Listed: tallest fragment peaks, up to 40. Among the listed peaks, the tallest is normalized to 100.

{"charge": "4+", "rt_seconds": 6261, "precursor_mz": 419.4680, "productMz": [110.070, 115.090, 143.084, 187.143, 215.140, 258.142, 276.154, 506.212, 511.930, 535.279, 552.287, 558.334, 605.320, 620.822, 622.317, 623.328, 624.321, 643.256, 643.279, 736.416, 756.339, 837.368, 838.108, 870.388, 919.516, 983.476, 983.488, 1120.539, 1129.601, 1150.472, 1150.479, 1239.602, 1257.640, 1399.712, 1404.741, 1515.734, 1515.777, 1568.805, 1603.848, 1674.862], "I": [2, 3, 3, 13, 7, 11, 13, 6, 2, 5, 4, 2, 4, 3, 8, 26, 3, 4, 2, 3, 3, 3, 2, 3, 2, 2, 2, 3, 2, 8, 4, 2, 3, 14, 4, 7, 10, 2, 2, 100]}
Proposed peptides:
#1 [Carbamidomethyl]-AAQKVHLNLHDDEK, probability 35%
#2 AAQK[Carbamidomethyl]VHLNLHDDEK, probability 25%
#3 AAQKVH[Carbamidomethyl]LNLHDDEK, probability 10%
Neutral mass: 1673.843 Da
Explained peaks (first sequence):
* 1674.86 = p
* 1399.71 = b12
* 276.15 = y2
* 258.14 = y2-H2O
* 506.21 = y4
* 1120.54 = y9
* 870.39 = y7
* 756.34 = y6
* 919.52 = b8
* 983.48 = y8
* 110.07 = imm(H)
* 643.28 = y5

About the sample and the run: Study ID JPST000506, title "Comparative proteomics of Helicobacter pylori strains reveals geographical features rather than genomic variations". Sample conditions: organism: Helicobacter pylori. Cleavage enzyme: trypsin.